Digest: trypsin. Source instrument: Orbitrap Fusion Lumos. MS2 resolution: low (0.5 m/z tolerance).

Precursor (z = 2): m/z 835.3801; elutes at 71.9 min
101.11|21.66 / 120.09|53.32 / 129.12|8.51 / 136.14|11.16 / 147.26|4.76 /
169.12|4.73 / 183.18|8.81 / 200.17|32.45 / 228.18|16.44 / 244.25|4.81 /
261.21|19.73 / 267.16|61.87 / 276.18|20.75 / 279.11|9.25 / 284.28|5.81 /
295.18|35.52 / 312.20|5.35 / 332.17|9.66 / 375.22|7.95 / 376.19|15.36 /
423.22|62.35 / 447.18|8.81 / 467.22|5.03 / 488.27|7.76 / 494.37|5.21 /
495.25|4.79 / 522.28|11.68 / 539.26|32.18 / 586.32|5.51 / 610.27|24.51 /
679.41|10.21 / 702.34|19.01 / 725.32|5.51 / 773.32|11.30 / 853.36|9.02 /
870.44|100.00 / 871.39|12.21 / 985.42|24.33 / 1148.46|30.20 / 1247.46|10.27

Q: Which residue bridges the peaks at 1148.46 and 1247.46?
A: With a residue mass of 99.07, valine (V) matches the gap of 99.00.

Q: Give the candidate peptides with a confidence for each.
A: FFQVYDPAYYDNK - 99%

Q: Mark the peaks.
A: y_7+ 870.44; b_3+ 423.22; a_2+ 267.16; b_2+ 295.18; y_4+ 539.26; y_9+ 1148.46; y_8+ 985.42; y_2+ 261.21; y_5+ 702.34; y_3+ 376.19; y_7+ M+1 871.39; b_4+ 522.28; y_6+ 773.32; imm. Y 136.14; y_10+ 1247.46; y_11-H2O++ 679.41; y_7-NH3+ 853.36; y_1-H2O+ 129.12; a_4+ 494.37; y_2-NH3+ 244.25; y_1+ 147.26

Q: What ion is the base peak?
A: m/z 870.44: y_7+, the last 7 residues (PAYYDNK), charge 1+.